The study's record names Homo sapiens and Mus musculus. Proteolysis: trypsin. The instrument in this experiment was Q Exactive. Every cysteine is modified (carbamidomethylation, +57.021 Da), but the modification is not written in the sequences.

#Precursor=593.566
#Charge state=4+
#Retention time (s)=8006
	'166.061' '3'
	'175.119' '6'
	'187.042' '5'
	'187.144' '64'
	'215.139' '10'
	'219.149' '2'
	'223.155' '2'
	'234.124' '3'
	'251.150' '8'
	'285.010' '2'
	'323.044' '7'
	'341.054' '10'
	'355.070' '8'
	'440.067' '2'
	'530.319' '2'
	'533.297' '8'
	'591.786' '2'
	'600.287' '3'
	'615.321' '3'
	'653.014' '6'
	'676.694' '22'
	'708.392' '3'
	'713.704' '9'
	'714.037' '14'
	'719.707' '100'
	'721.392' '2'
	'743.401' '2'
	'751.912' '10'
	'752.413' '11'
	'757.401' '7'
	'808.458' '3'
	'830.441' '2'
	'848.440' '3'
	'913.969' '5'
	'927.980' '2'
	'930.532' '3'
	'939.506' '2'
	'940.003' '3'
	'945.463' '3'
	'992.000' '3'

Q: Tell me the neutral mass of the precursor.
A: In daltons, 2370.235, from (m/z − 1.00728) × 4.

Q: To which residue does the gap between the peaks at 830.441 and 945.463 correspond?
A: A gap of 115.022 fits aspartate (D), residue mass 115.027.

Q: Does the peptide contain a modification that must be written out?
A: Modifications to report: none.

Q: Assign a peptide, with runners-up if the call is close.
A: TIEALMDRGAIVRDLENLGER
Estimated confidence: 99%
Competing matches: none

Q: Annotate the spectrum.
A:
y19+++ 719.707
a2+ 187.144
y18+++ 676.694
b2+ 215.139
y14+++ 533.297
y20+++ 757.401
y1+ 175.119
y17+++ 653.014
y16-NH3++ 913.969
y16+++ 615.321
y15-NH3++ 848.440
y8+ 945.463
y13++ 721.392
y7+ 830.441

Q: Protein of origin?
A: Small ribosomal subunit protein bS6m (MRPS6, P82932, Homo sapiens), residues 25 to 45.

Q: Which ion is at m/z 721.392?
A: The signal at m/z 721.392 corresponds to y13++, namely the last 13 residues (GAIVRDLENLGER), charge 2+.